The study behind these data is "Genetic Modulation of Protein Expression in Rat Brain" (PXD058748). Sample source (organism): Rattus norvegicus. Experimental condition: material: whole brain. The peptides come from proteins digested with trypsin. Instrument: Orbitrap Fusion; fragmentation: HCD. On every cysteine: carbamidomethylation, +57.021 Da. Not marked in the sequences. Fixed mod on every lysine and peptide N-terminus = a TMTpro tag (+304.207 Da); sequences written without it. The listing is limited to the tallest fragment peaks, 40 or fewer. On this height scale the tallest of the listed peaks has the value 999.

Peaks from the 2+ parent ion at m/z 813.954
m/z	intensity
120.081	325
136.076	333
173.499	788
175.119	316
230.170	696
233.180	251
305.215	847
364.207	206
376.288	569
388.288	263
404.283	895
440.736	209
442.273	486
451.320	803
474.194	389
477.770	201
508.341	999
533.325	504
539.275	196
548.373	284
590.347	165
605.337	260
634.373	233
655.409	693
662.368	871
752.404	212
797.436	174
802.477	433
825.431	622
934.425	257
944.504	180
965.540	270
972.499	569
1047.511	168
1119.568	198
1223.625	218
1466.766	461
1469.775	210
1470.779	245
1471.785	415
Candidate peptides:
  VEEYFFGK 0.99
Modified residues: only the fixed ones; Chemical formula: C66[13C]14H117N11[15N]4O20; Theoretical neutral mass: 1625.8950 Da; Intensity explained: 59%; Bond coverage: 7 of 7; Protein match: Endoplasmic reticulum aminopeptidase 1 (Erap1, Q9JJ22); Residues: 385-392; Taxon: Rattus norvegicus; Neutral mass: 1625.893 Da; Order not shown by the fragments: none
Fragment assignments: 508.341 y2, 404.283 b1, 662.368 b3, 305.215 cleaved tag, 451.320 y1, 655.409 y3, 825.431 b4, 972.499 b5, 376.288 a1, 533.325 b2, 802.477 y4, 136.076 Imm-Y, 120.081 Imm-F, 965.540 y5, 634.373 a3, 1223.625 y7, 1119.568 b6, 944.504 a5, 797.436 a4